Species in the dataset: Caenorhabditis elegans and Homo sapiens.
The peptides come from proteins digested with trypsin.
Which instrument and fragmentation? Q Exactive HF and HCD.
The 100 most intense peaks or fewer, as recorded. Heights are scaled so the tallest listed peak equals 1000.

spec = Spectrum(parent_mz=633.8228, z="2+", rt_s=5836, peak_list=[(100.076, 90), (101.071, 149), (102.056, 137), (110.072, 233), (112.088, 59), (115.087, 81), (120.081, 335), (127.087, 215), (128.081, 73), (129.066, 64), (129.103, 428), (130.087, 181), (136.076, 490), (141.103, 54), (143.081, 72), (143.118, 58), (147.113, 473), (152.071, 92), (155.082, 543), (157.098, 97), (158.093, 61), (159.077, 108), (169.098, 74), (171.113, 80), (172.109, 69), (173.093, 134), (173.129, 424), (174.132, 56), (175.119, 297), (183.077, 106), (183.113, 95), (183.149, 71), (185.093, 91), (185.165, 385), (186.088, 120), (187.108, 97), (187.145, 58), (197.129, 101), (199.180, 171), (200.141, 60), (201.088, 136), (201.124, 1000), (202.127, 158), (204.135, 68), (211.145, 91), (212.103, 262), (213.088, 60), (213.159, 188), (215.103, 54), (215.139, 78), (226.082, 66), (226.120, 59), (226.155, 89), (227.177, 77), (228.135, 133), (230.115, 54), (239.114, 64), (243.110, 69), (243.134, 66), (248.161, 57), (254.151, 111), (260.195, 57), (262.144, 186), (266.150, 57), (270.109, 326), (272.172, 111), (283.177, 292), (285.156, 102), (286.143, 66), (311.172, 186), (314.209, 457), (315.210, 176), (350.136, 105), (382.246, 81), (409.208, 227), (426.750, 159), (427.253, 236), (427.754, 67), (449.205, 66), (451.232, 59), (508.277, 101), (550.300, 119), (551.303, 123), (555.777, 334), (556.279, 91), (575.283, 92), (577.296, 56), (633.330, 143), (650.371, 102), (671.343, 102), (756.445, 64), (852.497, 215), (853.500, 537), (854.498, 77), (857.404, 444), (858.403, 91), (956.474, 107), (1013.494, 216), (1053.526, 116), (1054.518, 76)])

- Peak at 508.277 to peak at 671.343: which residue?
  The two peaks differ by 163.066; this matches tyrosine (Y), residue mass 163.063.

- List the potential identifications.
  VGPGVGEYVFDK, almost certain

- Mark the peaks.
  imm. E (102.056), imm. F (120.081), a2 (129.103), y1-NH3 (130.087), imm. Y (136.076), y1 (147.113), b2 (157.098), int GPG (212.103), a3 (226.155), b3 (254.151), a4 (283.177), b4 (311.172), int GEY (350.136), y3 (409.208), int VGEY (449.205), y4 (508.277), y10^2 (555.777), y10^2 iso1 (556.279), y11-H2O^2 (575.283), y5 (671.343), y7 (857.404), y7 iso1 (858.403), y8 (956.474), y9 (1013.494)

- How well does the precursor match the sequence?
  The deviation from the calculated m/z of 633.8219 is +1.5 ppm.

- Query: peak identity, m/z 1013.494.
  Peak m/z 1013.494 -> y9: the last 9 residues (GVGEYVFDK), charge 1+.

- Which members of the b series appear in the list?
  b2, b3 and b4.